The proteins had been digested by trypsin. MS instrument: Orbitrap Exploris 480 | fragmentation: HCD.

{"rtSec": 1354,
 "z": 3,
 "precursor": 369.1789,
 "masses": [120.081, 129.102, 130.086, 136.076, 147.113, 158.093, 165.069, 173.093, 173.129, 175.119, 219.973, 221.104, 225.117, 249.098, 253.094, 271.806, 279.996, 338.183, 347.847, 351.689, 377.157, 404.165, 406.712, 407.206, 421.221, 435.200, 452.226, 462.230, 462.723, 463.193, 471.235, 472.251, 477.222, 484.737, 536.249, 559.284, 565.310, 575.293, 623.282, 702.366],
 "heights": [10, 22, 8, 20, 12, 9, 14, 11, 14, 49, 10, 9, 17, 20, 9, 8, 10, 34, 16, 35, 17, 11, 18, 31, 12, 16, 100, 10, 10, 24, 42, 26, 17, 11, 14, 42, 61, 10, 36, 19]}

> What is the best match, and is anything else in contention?
M(+15.99)QQHINYR, very strong, 99%

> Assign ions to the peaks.
- 175.119: y1
- 338.183: y2
- 452.226: y3
- 565.310: y4
- 702.366: y5
- 351.689: y5 2+
- 404.165: b3
- 158.093: y1-NH3
- 435.200: y3-NH3
- 407.206: y6-NH3 2+
- 471.235: y7-NH3 2+
- 477.222: b4-CH4SO
- 347.847: p-CH4SO 3+
- 136.076: imm(Y)

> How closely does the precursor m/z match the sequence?
With a calculated m/z of 369.1784, the error comes to +1.3 ppm.

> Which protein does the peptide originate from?
Sm protein B (778458, Q2F5W1), residues 9 to 16.

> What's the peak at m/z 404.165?
The annotation at m/z 404.165 is b3, which stands for the first 3 residues (MQQ), charge 1+.